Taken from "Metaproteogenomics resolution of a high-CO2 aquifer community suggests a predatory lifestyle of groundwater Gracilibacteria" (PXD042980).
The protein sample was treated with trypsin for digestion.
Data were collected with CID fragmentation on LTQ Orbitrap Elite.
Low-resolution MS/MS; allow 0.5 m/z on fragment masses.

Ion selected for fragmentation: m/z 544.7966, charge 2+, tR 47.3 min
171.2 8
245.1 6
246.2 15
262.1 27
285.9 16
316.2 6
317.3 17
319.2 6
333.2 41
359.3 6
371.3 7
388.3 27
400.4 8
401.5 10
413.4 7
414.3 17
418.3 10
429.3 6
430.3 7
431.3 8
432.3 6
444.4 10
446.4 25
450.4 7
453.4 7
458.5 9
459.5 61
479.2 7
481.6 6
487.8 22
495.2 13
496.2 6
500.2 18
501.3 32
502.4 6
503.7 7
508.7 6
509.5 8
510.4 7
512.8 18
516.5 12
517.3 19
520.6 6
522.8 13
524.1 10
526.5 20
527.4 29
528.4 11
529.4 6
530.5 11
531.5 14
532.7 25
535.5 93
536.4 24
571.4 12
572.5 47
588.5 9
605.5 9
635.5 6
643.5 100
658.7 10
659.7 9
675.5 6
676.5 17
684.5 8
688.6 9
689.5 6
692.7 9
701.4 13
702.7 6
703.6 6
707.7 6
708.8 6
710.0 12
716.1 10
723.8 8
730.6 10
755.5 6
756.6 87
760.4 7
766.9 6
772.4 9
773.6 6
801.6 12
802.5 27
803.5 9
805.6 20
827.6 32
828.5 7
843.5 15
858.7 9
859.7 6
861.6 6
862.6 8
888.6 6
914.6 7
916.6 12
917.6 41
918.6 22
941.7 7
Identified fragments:
245.1 b2-NH3
246.2 y2
262.1 b2
316.2 b3-NH3
317.3 y3
333.2 b3
371.3 y4-NH3
388.3 y4
414.3 y9²⁺
418.3 a4
429.3 b4-NH3
446.4 b4
501.3 y5
502.4 y5 iso1
517.3 b5
535.5 p-H2O²⁺
572.5 y6
588.5 b6
643.5 y7
701.4 b7
755.5 b8-NH3
756.6 y8
772.4 b8
773.6 b8 iso1
827.6 y9
828.5 y9 iso1
843.5 b9
914.6 b10
941.7 y10
Candidate peptides:
1. M[+15.9949]NALAALAAAR [low]
2. M[+15.9949]NALAAIAAAR [low]
These differ only by I and L, which have the same mass.